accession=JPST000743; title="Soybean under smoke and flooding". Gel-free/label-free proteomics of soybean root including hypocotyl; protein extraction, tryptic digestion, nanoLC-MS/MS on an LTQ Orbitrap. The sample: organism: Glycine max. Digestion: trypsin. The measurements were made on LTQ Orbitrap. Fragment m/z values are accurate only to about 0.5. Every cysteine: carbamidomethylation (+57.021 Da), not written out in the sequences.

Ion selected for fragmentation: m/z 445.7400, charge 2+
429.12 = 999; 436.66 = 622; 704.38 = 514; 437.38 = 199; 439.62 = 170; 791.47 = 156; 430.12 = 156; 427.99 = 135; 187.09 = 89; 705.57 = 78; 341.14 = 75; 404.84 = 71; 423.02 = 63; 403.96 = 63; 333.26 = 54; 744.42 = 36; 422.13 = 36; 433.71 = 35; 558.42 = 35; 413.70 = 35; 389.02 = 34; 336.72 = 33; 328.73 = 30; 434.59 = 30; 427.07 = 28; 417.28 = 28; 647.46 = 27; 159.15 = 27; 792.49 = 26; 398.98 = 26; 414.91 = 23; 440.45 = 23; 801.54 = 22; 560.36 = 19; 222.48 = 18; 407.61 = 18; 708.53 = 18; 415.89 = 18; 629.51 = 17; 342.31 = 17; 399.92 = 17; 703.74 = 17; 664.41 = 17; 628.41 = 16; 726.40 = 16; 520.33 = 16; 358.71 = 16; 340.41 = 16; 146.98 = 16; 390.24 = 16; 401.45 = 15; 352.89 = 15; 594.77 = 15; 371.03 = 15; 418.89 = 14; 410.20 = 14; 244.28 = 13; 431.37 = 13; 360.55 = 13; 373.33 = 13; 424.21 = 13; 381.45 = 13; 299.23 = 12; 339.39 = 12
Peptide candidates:
* VSGSNLWK, probable
Calculated mass: 889.4658 Da; Mass error: -0.4 ppm; Intensity explained: 37%; Bonds covered: 5 of 7; Neutral mass: 889.465 Da
What each peak is:
- y2, 333.26
- y5, 647.46
- y6, 704.38
- y7, 791.47
- b2, 187.09
- b6, 558.42
- b7, 744.42
- a5, 417.28
- precursor-H2O++, 436.66
- y6 iso1, 705.57
- y7 iso1, 792.49